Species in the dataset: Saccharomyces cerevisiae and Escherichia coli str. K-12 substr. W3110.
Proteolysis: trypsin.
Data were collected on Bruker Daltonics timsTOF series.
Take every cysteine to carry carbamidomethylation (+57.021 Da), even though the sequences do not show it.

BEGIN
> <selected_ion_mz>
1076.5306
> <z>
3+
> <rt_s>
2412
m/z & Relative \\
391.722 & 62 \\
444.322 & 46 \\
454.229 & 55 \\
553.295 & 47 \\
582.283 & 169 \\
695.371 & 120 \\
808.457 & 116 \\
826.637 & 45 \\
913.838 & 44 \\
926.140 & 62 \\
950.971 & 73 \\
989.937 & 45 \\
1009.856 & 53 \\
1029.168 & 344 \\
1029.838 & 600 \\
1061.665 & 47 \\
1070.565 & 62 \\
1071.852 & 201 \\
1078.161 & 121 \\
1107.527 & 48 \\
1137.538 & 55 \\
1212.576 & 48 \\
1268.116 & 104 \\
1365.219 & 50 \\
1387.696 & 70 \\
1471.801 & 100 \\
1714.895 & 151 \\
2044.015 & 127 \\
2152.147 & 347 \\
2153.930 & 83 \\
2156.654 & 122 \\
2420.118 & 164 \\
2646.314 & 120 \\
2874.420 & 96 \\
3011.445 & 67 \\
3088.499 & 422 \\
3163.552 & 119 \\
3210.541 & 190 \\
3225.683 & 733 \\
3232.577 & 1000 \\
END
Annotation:
444.32,y(4)
454.23,b(5)
582.28,b(6)
695.37,b(7)
808.46,b(8)
1029.17,y(27) 3+
1107.53,b(20) 2+
1387.70,y(24) 2+
1471.80,y(13)
1714.90,y(15)
2044.02,y(18)
2420.12,y(21)
2646.31,y(23)
Best match: AAPDVQLLM[Oxidation]NDSQNDQSKQNDQIDVLLAK
Est. probability: 90%
Mods: oxidation on M9 | Formula: C134H223N39O51S | Calculated monoisotopic mass: 3226.5776 Da | Matched intensity: 25% | Backbone bonds with an ion: 10 of 28 | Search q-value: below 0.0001 | Protein's organism: Escherichia coli | Observed mass: 3226.570 Da | Stretches of unproven order: P3-V5, M9-D11, S12-N14, D15-Q16, S17-N20, D21-V25, L26-K29